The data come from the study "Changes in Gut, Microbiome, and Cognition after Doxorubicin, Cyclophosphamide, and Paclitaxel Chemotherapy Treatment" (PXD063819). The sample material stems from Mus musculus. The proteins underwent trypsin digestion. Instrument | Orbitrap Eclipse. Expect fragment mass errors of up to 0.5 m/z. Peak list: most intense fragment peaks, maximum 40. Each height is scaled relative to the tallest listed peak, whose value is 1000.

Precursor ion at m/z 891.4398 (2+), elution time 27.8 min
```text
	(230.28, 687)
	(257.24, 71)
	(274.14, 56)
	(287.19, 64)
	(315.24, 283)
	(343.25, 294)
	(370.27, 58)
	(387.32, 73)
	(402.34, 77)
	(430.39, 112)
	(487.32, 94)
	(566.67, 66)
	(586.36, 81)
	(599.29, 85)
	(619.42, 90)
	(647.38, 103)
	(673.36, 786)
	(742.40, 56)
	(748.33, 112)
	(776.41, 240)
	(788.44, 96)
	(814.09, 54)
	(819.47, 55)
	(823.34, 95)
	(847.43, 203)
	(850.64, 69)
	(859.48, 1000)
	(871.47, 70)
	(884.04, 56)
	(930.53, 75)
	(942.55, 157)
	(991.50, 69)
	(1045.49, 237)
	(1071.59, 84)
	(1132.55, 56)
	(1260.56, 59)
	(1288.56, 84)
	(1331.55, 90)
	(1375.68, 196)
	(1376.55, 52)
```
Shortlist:
1. [TMT6plex]-LSGC[Carbamidomethyl]EAM[Oxidation]DSQALVR	0.99
Modifications: a TMT 6/10/11-plex tag on the N-terminus, carbamidomethylation on C4 and oxidation on M7
Theoretical neutral mass: 1780.8651 Da
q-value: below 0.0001
Source protein: Acylcarnitine hydrolase (Ces2c, Q91WG0)
Observed mass: 1780.865 Da
Order not fixed by the main ion series: Q10-A11, V13-R14
Identified fragments: y6+ 673.36; b1+ 343.25; a1+ 315.24; b5+ 776.41; b6+ 847.43; b2+ 430.39; a5+ 748.33; b4+ 647.38; y7+ 788.44; b3+ 487.32; a4+ 619.42; y5+ 586.36; a2+ 402.34; y3+ 387.32; y2-NH3+ 257.24; y3-NH3+ 370.27; y2+ 274.14; a6+ 819.47